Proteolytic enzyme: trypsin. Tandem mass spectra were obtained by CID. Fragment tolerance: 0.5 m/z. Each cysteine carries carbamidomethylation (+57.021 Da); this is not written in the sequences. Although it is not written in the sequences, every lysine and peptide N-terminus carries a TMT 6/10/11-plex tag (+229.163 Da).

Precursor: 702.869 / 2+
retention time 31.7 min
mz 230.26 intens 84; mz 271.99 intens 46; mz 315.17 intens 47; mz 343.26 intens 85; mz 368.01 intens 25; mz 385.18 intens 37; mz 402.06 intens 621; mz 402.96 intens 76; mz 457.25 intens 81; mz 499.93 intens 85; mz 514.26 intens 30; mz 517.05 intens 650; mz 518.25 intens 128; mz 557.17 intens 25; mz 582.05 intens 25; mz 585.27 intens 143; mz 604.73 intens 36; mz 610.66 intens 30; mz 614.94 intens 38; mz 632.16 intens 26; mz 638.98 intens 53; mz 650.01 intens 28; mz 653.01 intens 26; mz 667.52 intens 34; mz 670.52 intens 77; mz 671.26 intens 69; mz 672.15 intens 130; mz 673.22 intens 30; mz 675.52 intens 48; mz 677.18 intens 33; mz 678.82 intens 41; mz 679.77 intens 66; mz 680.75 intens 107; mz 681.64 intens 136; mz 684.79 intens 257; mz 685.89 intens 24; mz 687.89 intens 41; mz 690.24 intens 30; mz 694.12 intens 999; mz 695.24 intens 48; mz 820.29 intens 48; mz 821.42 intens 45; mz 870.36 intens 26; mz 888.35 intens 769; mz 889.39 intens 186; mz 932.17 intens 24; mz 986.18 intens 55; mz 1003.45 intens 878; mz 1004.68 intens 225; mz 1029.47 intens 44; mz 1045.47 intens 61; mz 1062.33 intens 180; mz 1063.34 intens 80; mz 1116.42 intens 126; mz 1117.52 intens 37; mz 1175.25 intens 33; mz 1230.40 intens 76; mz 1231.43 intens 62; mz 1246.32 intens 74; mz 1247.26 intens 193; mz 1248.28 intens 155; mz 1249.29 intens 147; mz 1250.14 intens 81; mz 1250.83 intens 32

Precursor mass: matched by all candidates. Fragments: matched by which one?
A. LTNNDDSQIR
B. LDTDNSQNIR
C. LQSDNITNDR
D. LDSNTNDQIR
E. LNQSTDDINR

E, which is LNQSTDDINR. The counts of b and y ions that match are 5 for A, 6 for B, 4 for C, 4 for D and 13 for E.

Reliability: confident, 99%
Identified fragments: precursor-H2O 2+ at 694.12 | b(7) at 1003.45 | b(6) at 888.35 | y(4) at 517.05 | y(3) at 402.06 | b(6) 13C at 889.39 | y(9) at 1062.33 | b(3) at 585.27 | b(4) at 672.15 | b(8) at 1116.42 | b(1) at 343.26 | b(2) at 457.25 | y(9) 13C at 1063.34 | b(9) at 1230.40 | y(3) 13C at 402.96 | b(9) 13C at 1231.43 | y(9)-NH3 at 1045.47 | y(7) at 820.29 | a(1) at 315.17 | y(2)-NH3 at 271.99 | b(8) 13C at 1117.52 | y(3)-NH3 at 385.18 | b(4) 13C at 673.22 | b(6)-H2O at 870.36 | y(5) at 632.16 | a(3) at 557.17